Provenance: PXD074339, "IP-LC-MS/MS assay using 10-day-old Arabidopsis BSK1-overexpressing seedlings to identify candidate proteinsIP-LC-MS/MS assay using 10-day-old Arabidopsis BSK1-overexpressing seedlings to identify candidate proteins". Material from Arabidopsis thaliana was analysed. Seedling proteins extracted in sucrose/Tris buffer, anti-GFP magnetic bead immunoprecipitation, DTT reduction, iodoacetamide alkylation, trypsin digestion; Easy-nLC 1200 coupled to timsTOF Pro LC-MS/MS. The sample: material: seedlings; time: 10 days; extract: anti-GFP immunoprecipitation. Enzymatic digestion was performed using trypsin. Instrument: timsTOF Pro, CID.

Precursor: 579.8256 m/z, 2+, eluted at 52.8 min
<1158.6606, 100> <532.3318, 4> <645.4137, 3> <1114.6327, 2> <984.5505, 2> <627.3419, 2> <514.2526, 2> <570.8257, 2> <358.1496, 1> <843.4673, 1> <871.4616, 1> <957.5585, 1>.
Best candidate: C(+39.99)ITRLPFLR (toss-up, 40%)
Neutral mass: 1157.637 Da
Fragment assignments:
358.1496	b3
514.2526	b4
532.3318	y4
570.8257	p-H2O++
627.3419	b5
645.4137	y5
843.4673	a7
871.4616	b7
984.5505	b8
1158.6606	p